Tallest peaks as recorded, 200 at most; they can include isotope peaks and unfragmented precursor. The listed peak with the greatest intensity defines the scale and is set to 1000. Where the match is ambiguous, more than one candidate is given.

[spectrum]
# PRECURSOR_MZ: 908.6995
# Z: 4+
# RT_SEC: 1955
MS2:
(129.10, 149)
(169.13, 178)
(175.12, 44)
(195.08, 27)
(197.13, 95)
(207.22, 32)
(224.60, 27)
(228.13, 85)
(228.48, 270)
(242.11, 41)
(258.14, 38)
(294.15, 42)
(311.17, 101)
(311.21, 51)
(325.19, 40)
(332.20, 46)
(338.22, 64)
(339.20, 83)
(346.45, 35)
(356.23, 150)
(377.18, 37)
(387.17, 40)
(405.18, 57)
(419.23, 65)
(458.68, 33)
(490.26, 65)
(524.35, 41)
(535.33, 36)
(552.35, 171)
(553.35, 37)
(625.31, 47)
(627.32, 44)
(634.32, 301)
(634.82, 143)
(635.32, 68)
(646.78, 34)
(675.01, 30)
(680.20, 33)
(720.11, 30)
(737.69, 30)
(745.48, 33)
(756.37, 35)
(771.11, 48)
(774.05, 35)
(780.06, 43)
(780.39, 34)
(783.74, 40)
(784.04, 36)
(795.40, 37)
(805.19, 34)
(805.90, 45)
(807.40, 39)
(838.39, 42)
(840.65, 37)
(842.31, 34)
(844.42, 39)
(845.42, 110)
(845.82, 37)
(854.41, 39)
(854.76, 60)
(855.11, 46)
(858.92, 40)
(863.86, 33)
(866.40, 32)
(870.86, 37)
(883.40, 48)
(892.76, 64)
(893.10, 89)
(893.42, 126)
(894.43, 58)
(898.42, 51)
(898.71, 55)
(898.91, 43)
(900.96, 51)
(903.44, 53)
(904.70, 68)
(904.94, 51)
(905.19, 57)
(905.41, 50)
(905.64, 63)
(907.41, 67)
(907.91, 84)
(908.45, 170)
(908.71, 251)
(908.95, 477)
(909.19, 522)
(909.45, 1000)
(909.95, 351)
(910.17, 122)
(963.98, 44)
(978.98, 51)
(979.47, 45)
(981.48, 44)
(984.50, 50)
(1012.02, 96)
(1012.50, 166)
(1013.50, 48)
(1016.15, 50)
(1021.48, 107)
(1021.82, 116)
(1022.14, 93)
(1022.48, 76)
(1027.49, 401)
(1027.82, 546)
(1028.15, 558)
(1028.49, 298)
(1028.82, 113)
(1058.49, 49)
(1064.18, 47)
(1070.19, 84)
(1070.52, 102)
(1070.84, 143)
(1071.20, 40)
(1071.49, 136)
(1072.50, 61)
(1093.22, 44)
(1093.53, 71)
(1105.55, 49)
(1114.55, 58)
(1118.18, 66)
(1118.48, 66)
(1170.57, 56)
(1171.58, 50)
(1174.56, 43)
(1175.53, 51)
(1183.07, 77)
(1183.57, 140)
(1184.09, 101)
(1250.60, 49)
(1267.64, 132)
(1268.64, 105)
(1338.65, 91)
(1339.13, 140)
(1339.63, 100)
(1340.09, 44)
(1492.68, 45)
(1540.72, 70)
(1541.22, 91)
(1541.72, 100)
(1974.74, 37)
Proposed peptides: {"KLNPVPGSYPTQSCHPHLSPSHPVSQTQHASGQK": "90%"}
Monoisotopic mass: 3630.7750 Da; Precursor error: -1.7 ppm; Cleavages seen: 15 of 33; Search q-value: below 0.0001; Protein match: Rhomboid domain-containing protein 2 (RHBDD2, Q6NTF9); Measured neutral mass: 3630.769 Da; Residues the ladder does not order: K1-N3, P4-V5, P6-Y9, P10-Q12, S13-H15, P16-L18, S19-S21, Q26-Q28, G32-K34
Explained peaks:
332.20  y3 +GQK
419.23  y4 +S
490.26  y5 +A
627.32  y6 +H
984.50  y9 +QTQ
1170.57  y11 +VS
1267.64  y12 +P
634.32  y12++
1012.02  y19++
675.01  y19+++
784.04  y22+++ +SCH
1338.65  y25++ +PTQ
892.76  y25+++
1540.72  y29++
1027.49  y29+++
356.23  b3 +KLN
552.35  b5 +PV
978.98  b18++
1114.55  b21++ +SPS
1183.07  b22++ +H
854.41  b24+++ +PV
129.10  y1-H2O
258.14  y2-NH3
1250.60  y12-NH3
625.31  y12-H2O++
338.22  b3-H2O
339.20  b3-NH3
535.33  b5-NH3
845.42  b16-NH3++
1105.55  b21-H2O++
1174.56  b22-NH3++
524.35  a5
242.11  int(PGS)
311.17  int(NPV)
325.19  int(LNP)
405.18  int(PGSY)
553.35  b5 M+1
634.82  y12++ M+1
635.32  y12++ M+2
893.10  y25+++ M+1
1027.82  y29+++ M+1
1028.15  y29+++ M+2
1028.49  y29+++ M+3
1171.58  y11 M+1
1183.57  b22++ M+1
1268.64  y12 M+1
1541.22  y29++ M+1
1541.72  y29++ M+2

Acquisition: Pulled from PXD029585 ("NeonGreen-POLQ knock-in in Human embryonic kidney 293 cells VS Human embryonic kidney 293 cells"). The sample derives from Homo sapiens. The sample: strain: HEK-293T; material: nuclear extract; extract: mNeonGreen-Trap immunoprecipitation. Proteins were subjected to digestion with trypsin. Note that the data were acquired on Orbitrap Exploris 480 with HCD fragmentation.